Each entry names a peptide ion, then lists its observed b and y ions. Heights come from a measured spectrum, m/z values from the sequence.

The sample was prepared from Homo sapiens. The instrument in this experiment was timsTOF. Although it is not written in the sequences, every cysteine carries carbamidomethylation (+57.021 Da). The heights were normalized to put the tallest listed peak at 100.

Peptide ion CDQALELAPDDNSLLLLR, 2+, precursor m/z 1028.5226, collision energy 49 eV
404.123	100 b3
475.161	84 b4
588.245	51 b5
717.287	62 b6
828.530	90 y7
901.408	39 b8
1155.637	68 y10
1226.674	30 y11
1228.515	82 b11

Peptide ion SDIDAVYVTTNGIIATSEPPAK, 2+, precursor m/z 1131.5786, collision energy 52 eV
315.203	60 y3
412.255	58 y4
431.177	100 b4
502.214	47 b5
601.283	82 b6
628.330	44 y6
729.378	73 y7
764.346	48 b7
800.415	38 y8
863.415	33 b8
913.499	73 y9
1026.583	52 y10

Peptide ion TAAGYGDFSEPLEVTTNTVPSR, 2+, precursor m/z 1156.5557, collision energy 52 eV
359.204	97 y3
464.214	47 b5
559.320	18 y5
636.262	79 b7
783.331	45 b8
875.458	37 y8
999.405	96 b10
1103.569	100 y10
1313.706	31 y12